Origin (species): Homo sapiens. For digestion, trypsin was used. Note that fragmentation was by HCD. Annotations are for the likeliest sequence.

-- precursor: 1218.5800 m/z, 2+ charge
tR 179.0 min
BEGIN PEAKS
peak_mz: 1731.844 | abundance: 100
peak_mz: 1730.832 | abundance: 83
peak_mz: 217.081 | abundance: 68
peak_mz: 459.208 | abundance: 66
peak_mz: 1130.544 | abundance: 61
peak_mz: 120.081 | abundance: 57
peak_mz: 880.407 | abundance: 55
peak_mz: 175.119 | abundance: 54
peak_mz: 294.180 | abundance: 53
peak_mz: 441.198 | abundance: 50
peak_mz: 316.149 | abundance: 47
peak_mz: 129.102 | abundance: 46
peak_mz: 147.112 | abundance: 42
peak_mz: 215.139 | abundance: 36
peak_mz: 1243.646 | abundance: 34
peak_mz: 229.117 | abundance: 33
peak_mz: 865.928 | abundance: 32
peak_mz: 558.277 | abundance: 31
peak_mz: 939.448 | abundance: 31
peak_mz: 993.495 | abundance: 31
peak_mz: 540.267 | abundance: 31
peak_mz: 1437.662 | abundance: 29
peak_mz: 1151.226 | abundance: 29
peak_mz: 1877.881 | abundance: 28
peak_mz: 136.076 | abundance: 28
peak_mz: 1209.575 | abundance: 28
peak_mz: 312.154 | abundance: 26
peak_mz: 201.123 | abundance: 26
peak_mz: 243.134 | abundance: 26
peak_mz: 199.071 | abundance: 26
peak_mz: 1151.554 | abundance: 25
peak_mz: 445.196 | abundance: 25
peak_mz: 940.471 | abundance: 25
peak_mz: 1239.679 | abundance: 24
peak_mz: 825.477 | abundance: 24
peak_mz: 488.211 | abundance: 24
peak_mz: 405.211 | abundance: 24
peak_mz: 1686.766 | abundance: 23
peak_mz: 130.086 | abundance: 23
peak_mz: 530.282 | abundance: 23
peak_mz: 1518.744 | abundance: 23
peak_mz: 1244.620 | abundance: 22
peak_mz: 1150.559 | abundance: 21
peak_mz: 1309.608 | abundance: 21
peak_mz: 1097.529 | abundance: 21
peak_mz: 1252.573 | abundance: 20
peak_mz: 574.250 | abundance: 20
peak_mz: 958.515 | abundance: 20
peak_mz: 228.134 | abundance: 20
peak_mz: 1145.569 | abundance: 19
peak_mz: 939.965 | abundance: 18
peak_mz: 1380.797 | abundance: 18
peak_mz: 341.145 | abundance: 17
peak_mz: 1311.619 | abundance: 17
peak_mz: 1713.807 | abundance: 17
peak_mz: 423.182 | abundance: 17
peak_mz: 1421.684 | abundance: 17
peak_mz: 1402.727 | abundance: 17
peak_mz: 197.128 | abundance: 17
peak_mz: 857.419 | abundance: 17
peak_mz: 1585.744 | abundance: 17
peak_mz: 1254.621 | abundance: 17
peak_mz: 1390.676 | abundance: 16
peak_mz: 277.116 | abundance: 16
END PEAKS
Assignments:
* 147.112 = y1 +K
* 294.180 = y2 +F
* 880.407 = y8
* 993.495 = y9 +L
* 1130.544 = y10 +H
* 1243.646 = y11 +I
* 1390.676 = y12 +F
* 1518.744 = y13 +Q
* 1730.832 = y15 +PD
* 865.928 = y15^2
* 1877.881 = y16 +F
* 939.448 = y16^2
* 243.134 = b2 +EI
* 459.208 = b4 +SE
* 558.277 = b5 +V
* 129.102 = y1-18
* 130.086 = y1-17
* 405.211 = y3-18
* 1713.807 = y15-17
* 857.419 = y15-17^2
* 312.154 = b3-18
* 441.198 = b4-18
* 540.267 = b5-18
* 215.139 = a2
* 530.282 = a5
* 1209.575 = prec-17^2
* 199.071 = int(SE-18)
* 201.123 = int(IS)
* 217.081 = int(SE)
* 228.134 = int(LGG)
* 229.117 = int(EV)
* 277.116 = int(EF)
* 316.149 = int(SEV)
* 341.145 = int(PDQ)
* 488.211 = int(FPDQ)
* 120.081 = imm F
* 1731.844 = y15 iso1
Sequences that fit:
#1 EISEVFPDQFIHLGGDEVEFK as its M+1 isotope, 85%
#2 something else, 15%
Modifications: none | Formula: C112H163N25O36 | Calculated monoisotopic mass: 2434.1693 Da | Organism: Homo sapiens | Order taken from the database: E1-I2, S3-E4, P7-D8, G14-E19